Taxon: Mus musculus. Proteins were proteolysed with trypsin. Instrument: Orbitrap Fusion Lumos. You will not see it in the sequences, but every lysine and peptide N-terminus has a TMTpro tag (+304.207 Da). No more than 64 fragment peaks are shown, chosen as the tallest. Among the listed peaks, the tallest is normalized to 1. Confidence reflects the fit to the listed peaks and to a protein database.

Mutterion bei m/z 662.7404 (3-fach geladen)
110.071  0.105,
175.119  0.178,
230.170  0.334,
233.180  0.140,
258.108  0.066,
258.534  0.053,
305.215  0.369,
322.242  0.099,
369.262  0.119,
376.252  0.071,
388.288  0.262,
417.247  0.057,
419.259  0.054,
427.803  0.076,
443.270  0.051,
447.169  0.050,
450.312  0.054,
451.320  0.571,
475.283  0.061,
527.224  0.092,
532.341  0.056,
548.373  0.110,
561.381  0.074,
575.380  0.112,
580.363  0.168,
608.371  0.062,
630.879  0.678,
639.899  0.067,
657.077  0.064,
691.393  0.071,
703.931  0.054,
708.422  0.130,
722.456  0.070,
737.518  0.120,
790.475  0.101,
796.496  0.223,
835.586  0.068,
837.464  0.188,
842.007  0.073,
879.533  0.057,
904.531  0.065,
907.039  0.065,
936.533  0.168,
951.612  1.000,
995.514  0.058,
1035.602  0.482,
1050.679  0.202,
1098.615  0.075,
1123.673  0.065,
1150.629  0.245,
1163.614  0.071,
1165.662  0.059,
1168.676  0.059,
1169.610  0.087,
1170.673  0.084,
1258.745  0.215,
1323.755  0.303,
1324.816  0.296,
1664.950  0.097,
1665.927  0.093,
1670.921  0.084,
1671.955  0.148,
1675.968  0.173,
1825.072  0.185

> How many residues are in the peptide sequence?
9 amino acid residues.

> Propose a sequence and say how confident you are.
KVN[+0.9840]VVEQEK [99%]

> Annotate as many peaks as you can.
cleaved tag 305.215 | b1 2+ 369.262 | y1 451.320 | b5 2+ 575.380 | y2 580.363 | b6 2+ 639.899 | y3-NH3 691.393 | b7 2+ 703.931 | y3 708.422 | b1 737.518 | y4 837.464 | y5 936.533 | b3 951.612 | y6 1035.602 | b4 1050.679 | y7 1150.629

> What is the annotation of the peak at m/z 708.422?
You are looking at y3 at m/z 708.422, which corresponds to the last 3 residues (QEK), charge 1+.

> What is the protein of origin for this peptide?
Alpha-enolase (Eno1, P17182), residues 81 to 89; it is shared, with other genes numbering 1.

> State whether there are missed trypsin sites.
Total missed: 1 (after K1).

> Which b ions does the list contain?
b1, b3, b4, b5, b6 and b7.